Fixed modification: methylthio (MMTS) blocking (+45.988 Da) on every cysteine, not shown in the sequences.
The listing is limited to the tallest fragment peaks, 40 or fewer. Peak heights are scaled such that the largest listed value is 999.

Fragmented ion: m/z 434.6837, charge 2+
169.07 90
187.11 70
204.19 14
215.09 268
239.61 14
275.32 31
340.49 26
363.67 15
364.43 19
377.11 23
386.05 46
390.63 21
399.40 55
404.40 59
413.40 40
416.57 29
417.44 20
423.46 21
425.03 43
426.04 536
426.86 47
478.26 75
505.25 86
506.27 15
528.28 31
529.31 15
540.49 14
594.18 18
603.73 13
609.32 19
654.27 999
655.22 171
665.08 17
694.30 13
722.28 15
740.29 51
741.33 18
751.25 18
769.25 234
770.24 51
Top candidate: VDCTEAGK
Conf.: 90%
Alternatives: none
Elemental formula: C33H57N9O14S2
Theoretical neutral mass: 867.3466 Da
Explained intensity: 71%
Source protein: Protein disulfide-isomerase (BEMITA_LOCUS10188, A0A9P0F4F9)
Position in protein: 78-85
Taxon: Bemisia tabaci
Measured neutral mass: 867.353 Da
Residues the ladder does not order: T4-E5, A6-G7
Peak assignments:
* 215.09 = b(2)
* 426.04 = precursor-H2O^2
* 505.25 = y(5)
* 506.27 = y(5) iso1
* 594.18 = b(5)
* 654.27 = y(6)
* 655.22 = y(6) iso1
* 722.28 = b(7)
* 769.25 = y(7)
* 770.24 = y(7) iso1

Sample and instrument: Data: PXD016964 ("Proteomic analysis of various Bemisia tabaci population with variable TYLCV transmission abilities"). Organism: Bemisia tabaci. Sample details: material: whole adult insects; medium: cotton seedlings. Cleavage enzyme: trypsin. Acquisition instrument: LTQ Orbitrap Velos. Fragments were measured at unit resolution, so match them within 0.5 m/z.